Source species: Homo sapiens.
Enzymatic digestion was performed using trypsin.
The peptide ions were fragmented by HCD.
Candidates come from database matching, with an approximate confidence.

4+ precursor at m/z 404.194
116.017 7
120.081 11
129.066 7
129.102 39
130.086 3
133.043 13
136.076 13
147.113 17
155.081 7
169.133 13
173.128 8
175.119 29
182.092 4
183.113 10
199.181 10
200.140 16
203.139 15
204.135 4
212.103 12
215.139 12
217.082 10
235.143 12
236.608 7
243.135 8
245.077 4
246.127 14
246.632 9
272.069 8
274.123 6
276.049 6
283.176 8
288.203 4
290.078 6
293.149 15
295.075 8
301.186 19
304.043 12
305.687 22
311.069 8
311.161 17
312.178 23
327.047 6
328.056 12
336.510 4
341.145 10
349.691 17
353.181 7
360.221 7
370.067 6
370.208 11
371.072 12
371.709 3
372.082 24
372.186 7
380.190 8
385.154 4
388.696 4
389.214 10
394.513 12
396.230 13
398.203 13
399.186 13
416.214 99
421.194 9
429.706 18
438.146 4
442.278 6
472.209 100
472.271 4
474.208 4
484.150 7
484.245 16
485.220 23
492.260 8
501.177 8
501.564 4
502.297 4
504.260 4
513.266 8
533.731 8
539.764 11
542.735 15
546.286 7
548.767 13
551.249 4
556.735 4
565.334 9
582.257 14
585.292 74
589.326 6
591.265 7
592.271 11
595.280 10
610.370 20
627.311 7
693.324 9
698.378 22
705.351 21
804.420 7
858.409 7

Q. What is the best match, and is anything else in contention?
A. KATDPNEC(cam)IIC(cam)HR (0.99)

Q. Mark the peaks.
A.
133.043 immonium C(cam)
175.119 y1
183.113 b2-NH3
200.140 b2
212.103 PN internal
217.082 TD internal
236.608 y3^2
246.127 C(cam)I-CO internal
272.069 EC(cam)-H2O internal
274.123 C(cam)I internal
283.176 b3-H2O
290.078 EC(cam) internal
293.149 y4^2
301.186 b3
312.178 y2
341.145 PNE internal
349.691 y5^2
398.203 b4-H2O
399.186 b4-NH3
416.214 b4
421.194 y6-NH3^2
429.706 y6^2
472.209 y3
485.220 y7-H2O^2
501.177 PNEC(cam) internal
513.266 b5
542.735 y8-NH3^2
551.249 y8^2
585.292 y4
591.265 y9-NH3^2
627.311 b6
698.378 y5
858.409 y6

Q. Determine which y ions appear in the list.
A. y1, y2, y3, y4, y5, y6 and y8.